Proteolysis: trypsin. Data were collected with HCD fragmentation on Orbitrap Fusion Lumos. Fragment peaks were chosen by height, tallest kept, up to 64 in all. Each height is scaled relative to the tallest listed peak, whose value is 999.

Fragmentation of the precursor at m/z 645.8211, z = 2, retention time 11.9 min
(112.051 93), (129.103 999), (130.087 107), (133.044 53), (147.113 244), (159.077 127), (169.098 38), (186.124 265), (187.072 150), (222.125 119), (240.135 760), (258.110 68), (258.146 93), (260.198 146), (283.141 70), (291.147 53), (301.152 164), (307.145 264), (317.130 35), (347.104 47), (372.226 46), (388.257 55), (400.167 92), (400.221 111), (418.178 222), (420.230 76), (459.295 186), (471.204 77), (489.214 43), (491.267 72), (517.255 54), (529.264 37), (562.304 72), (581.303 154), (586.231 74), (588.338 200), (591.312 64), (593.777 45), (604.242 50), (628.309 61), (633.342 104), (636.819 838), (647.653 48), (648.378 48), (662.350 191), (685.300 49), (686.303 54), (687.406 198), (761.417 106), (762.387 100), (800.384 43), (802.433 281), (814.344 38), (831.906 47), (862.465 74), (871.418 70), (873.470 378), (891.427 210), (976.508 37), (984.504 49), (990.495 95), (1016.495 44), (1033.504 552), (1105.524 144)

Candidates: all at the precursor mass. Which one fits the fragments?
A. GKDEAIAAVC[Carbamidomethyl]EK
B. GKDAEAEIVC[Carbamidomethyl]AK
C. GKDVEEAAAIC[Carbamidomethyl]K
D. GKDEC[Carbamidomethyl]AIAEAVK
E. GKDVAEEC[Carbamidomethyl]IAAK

Option: C; peptide: GKDVEEAAAIC[Carbamidomethyl]K.

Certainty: almost certain
Fragment assignments:
* 129.103 = y1-H2O
* 636.819 = parent-H2O²⁺
* 186.124 = b2
* 307.145 = y2
* 147.113 = y1
* 891.427 = y8
* 301.152 = b3
* 1105.524 = y10
* 400.221 = b4
* 130.087 = y1-NH3
* 633.342 = y6
* 762.387 = y7
* 990.495 = y9
* 420.230 = y3
* 491.267 = y4
* 562.304 = y5
* 871.418 = b9
* 283.141 = b3-H2O
* 133.044 = imm C(cam)
* 984.504 = b10
* 372.226 = a4
* 800.384 = b8
* 169.098 = b2-NH3
* 529.264 = b5